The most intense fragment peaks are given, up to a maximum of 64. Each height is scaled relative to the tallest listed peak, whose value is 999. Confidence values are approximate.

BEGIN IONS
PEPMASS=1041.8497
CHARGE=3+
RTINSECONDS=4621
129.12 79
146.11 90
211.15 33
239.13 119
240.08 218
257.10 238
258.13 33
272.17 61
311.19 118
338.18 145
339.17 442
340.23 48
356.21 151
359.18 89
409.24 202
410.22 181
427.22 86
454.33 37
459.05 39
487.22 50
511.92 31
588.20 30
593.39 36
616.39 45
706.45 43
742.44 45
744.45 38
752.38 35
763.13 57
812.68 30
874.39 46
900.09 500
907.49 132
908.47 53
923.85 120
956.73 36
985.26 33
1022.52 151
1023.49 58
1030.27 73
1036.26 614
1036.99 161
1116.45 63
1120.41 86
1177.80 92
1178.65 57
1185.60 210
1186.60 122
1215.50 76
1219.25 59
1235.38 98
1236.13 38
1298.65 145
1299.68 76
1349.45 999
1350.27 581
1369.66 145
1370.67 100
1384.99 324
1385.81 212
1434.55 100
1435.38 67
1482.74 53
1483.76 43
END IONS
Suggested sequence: QQVAPMDDETGKELVLALYDYQEKSPR
Probability correct: 99%
Alternative assignments: none
Formula: C136H215N35O47S | Error: +1.4 ppm | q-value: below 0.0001 | Observed mass: 3122.527 Da | Order not shown by the fragments: P5-M6, E9-V15, P26-R27
Interpreted peaks: 129.12 -> b2++; 239.13 -> b2-H2O; 240.08 -> b2-NH3; 257.10 -> b2; 272.17 -> y2; 338.18 -> b3-H2O; 339.17 -> b3-NH3; 356.21 -> b3; 359.18 -> y3; 409.24 -> b4-H2O; 427.22 -> b4; 454.33 -> y7++; 487.22 -> y4; 511.92 -> y8++; 593.39 -> y9++; 616.39 -> y5; 706.45 -> b13-H2O++; 744.45 -> y6; 752.38 -> b7-H2O; 900.09 -> y23+++; 907.49 -> y7; 908.47 -> y7 isotope; 923.85 -> y24+++; 1022.52 -> y8; 1023.49 -> y8 isotope; 1036.26 -> precursor-H2O+++; 1120.41 -> y19++; 1177.80 -> y20++; 1185.60 -> y9; 1186.60 -> y9 isotope; 1235.38 -> y21++; 1298.65 -> y10; 1299.68 -> y10 isotope; 1349.45 -> y23++; 1369.66 -> y11; 1370.67 -> y11 isotope; 1384.99 -> y24++; 1434.55 -> y25++; 1482.74 -> y12; 1483.76 -> y12 isotope

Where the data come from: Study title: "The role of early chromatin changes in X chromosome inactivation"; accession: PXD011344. The sample was prepared from Mus musculus. Conditions of this sample: strain: TX1072 female embryonic stem cell line or derived clone; material: embryonic stem cell nuclear extract; extract: anti-FLAG immunoprecipitation, on-bead digest. Protease: trypsin. The fragmentation method was HCD, and the measurements were made on Orbitrap Fusion. Fragment tolerance: 0.5 m/z.